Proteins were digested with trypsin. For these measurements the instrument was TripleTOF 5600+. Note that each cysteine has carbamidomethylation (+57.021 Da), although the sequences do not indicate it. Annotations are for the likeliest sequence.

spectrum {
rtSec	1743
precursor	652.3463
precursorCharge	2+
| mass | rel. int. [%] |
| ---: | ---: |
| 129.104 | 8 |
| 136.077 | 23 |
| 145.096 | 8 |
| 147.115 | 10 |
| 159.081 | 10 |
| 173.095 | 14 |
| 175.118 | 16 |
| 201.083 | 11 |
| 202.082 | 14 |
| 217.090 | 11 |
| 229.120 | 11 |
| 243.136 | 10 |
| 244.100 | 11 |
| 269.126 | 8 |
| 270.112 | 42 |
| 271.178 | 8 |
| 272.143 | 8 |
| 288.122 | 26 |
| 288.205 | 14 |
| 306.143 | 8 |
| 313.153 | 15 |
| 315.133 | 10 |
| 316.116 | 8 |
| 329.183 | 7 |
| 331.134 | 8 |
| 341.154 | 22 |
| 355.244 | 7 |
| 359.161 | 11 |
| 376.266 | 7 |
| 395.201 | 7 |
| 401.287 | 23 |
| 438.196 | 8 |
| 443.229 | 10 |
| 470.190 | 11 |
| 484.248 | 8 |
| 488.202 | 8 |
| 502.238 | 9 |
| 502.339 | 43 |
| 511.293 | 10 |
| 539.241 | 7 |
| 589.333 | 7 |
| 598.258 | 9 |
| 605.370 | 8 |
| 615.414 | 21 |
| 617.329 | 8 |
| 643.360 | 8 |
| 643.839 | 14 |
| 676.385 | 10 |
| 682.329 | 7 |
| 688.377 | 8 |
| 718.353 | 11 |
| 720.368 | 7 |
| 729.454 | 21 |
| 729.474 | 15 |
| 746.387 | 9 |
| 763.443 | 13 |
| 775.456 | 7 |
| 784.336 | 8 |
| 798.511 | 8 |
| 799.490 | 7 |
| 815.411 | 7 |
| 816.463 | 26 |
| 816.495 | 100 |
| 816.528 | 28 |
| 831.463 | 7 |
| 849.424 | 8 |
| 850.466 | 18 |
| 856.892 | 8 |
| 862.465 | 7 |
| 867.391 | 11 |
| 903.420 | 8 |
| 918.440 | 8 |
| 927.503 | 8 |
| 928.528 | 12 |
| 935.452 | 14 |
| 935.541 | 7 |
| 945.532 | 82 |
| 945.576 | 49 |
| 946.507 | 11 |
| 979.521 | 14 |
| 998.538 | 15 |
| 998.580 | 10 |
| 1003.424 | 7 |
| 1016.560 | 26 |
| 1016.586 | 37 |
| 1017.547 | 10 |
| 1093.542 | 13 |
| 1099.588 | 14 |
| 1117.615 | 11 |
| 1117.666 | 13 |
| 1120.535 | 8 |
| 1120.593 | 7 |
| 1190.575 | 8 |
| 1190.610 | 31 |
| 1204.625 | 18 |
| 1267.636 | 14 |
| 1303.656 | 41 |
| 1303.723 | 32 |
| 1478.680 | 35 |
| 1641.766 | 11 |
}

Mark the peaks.
  175.12 y1 +R
  288.21 y2 +I
  401.29 y3 +L
  502.34 y4 +T
  615.41 y5 +L
  729.45 y6 +N
  816.50 y7 +S
  945.53 y8 +E
  1016.59 y9 +A
  1117.62 y10 +T
  288.12 b3 +ADT
  359.16 b4 +A
  488.20 b5 +E
  903.42 b9
  271.18 y2-NH3
  928.53 y8-NH3
  998.58 y9-H2O
  270.11 b3-H2O
  470.19 b5-H2O
  784.34 b8-H2O
  643.84 p-NH3^2+
  329.18 int NLT

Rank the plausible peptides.
ADTAESNLTLIR [high, 99%]

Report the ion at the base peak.
m/z 816.495 is due to y7, that is, the last 7 residues (SNLTLIR), charge 1+.

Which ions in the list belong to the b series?
b3, b4, b5 and b9.